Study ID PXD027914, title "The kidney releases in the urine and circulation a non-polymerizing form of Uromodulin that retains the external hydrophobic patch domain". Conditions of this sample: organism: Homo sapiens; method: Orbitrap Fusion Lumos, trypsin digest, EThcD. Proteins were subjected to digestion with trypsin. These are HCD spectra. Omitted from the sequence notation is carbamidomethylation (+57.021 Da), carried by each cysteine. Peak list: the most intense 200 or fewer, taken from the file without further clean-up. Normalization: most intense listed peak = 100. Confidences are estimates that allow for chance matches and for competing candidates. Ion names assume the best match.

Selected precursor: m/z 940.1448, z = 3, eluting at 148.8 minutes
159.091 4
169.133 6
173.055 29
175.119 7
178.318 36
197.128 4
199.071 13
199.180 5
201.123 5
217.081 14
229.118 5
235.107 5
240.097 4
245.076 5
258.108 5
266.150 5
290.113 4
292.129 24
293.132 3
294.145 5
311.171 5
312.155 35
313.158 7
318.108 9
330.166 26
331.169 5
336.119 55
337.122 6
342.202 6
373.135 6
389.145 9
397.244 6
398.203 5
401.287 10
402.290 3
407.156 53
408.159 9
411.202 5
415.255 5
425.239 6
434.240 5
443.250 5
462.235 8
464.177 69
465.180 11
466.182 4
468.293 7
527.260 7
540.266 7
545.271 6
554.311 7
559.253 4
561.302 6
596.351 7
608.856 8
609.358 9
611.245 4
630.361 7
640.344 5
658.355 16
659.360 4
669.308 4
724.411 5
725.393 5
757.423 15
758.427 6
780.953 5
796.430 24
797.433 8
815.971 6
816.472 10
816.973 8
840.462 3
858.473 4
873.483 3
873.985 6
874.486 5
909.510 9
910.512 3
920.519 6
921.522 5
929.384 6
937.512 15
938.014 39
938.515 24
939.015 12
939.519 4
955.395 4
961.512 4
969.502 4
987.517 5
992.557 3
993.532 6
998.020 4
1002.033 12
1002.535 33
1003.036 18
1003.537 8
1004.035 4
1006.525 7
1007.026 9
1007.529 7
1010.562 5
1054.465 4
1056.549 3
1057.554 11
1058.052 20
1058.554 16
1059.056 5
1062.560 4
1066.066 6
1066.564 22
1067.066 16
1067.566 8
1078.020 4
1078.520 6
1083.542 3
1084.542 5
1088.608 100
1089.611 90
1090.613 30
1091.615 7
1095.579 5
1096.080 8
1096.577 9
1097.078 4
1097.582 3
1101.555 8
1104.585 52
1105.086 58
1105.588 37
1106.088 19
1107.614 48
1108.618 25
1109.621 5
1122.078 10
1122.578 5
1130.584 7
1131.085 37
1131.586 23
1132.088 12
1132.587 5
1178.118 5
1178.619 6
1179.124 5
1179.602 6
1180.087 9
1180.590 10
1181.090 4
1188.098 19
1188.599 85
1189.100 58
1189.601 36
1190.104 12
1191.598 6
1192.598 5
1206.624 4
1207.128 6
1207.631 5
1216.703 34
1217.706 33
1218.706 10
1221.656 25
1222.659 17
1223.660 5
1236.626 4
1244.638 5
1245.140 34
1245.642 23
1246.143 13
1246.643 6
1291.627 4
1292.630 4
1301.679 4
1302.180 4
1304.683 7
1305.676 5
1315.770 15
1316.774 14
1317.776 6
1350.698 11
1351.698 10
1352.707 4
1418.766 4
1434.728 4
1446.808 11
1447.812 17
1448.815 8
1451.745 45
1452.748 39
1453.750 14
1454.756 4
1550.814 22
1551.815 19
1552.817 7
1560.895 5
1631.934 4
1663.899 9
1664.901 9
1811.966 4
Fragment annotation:
y1: 175.119
b2-H2O: 199.071
b2: 217.081
int(EGA-H2O): 240.097
int(EGA): 258.108
int(GAY): 292.129
int(GAY) 13C: 293.132
b3-H2O: 312.155
b3-H2O 13C: 313.158
b3: 330.166
b3 13C: 331.169
int(LLD): 342.202
int(EGAD): 373.135
y3: 401.287
y3 13C: 402.290
a4: 415.255
b4-H2O: 425.239
b4: 443.250
b5-H2O: 540.266
y11^2+: 608.856
y11^2+ 13C: 609.358
b6-H2O: 669.308
y15^2+: 815.971
y15^2+ 13C: 816.472
y15^2+ 13C2: 816.973
y16^2+: 873.483
y16^2+ 13C: 873.985
y16^2+ 13C2: 874.486
y8: 920.519
y8 13C: 921.522
y18^2+: 937.512
y19^2+: 1002.033
y20-H2O^2+: 1057.554
y20-H2O^2+ 13C: 1058.052
y20-H2O^2+ 13C2: 1058.554
y20-H2O^2+ 13C3: 1059.056
y20^2+: 1066.564
y20^2+ 13C: 1067.066
y20^2+ 13C2: 1067.566
y10: 1088.608
y10 13C: 1089.611
y10 13C2: 1090.613
y10 13C3: 1091.615
y21-H2O^2+: 1122.078
y21-H2O^2+ 13C: 1122.578
y21^2+: 1131.085
y21^2+ 13C: 1131.586
y21^2+ 13C2: 1132.088
y21^2+ 13C3: 1132.587
y22-NH3^2+: 1180.087
y22-NH3^2+ 13C: 1180.590
y22-NH3^2+ 13C2: 1181.090
y22^2+: 1188.599
y22^2+ 13C: 1189.100
y22^2+ 13C2: 1189.601
y22^2+ 13C3: 1190.104
y11: 1216.703
y11 13C: 1217.706
y11 13C2: 1218.706
y23-NH3^2+: 1236.626
y23^2+: 1245.140
y23^2+ 13C: 1245.642
y23^2+ 13C2: 1246.143
y23^2+ 13C3: 1246.643
y24^2+: 1301.679
y24^2+ 13C: 1302.180
y12: 1315.770
y12 13C: 1316.774
y12 13C2: 1317.776
y13: 1446.808
y13 13C: 1447.812
y13 13C2: 1448.815
Best hit: ESLLDEQ(deam)EGADALMVKPAGAYLDIIR
P(correct): 0.75
Next best: ESLLDEQEGADALMVKPAGAYLDIIR selected as M+1 (0.10)
A deamidated peptide is hard to tell from a heavier isotope of the unmodified one.
Measured neutral mass: 2817.413 Da